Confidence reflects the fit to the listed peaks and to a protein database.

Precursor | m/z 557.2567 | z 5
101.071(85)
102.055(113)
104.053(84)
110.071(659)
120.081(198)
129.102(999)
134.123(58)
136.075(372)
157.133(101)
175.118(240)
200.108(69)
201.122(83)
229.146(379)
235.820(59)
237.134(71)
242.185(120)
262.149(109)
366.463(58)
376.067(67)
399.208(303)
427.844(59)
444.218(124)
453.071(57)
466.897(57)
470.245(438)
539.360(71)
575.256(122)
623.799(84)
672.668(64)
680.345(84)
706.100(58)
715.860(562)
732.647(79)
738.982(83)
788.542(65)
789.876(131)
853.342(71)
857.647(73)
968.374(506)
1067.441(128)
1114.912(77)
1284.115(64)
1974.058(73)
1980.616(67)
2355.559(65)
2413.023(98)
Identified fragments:
ion	m/z
imm. H	110.071
b8	968.374
y4	470.245
imm. Y	136.075
y3	399.208
y1	175.118
y15^2+	789.876
b9	1067.441
b4	444.218
b5	575.256
imm. E	102.055
y2	262.149
y13-NH3^2+	680.345
imm. M	104.053
SL internal	201.122
VH internal	237.134
b7	853.342
y3^2+	200.108
Candidate sequences:
1) SRAEMYDDVHSDGRYSLSGSVAHSR [fairly confident]
Mods: none | Molecular formula: C114H176N38O42S | Monoisotopic mass: 2781.2525 Da | Precursor error: -1.9 ppm | Protein: SURP and G-patch domain-containing protein 2 (SUGP2, Q8IX01) | Organism: Homo sapiens

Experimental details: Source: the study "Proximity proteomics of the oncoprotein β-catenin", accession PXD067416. Taxonomy: Homo sapiens. Conditions of this sample: strain: HEK293T; material: cells, streptavidin pull-down of biotinylated proteins; treatment: biotin; dose: 500 µM biotin; time: 3 h biotin labelling; medium: DMEM with 10% fetal bovine serum. Proteins were digested with trypsin. Spectra were acquired by HCD fragmentation; the instrument was LTQ Orbitrap Velos.